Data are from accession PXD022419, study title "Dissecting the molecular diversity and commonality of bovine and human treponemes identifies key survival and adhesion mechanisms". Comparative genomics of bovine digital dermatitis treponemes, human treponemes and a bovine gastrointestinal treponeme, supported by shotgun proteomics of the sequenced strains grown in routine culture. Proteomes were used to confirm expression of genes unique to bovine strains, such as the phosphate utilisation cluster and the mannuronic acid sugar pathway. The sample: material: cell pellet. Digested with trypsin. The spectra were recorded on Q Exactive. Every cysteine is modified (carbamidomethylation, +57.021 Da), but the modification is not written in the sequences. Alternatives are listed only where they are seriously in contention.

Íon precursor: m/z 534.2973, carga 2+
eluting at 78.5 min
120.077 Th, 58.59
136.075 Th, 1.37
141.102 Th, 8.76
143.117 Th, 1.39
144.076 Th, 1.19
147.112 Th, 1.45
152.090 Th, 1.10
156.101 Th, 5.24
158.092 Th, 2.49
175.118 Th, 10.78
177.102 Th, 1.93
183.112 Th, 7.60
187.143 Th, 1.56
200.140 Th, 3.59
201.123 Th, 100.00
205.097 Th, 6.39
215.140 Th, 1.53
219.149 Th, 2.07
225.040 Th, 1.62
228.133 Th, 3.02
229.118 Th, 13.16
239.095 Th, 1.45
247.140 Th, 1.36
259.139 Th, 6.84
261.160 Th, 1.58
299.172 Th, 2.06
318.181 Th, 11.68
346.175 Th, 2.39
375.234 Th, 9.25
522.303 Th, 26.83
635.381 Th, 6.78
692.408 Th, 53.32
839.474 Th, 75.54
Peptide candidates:
#1 DIFGLFVTR (99%)
Modified residues: none; Source protein: Methyl-accepting transducer domain-containing protein (HMPREF9195_00883, A0AA87TFC8); Protein positions: 262-270; Observed mass: 1066.580 Da; Order taken from the database: D1-I2, V7-T8
Peaks accounted for:
158.092  y1-NH3
175.118  y1
177.102  internal FG-CO
201.123  a2
205.097  internal FG
229.118  b2
259.139  y2-NH3
261.160  internal IF
318.181  internal IFG
375.234  y3
522.303  y4
635.381  y5
692.408  y6
839.474  y7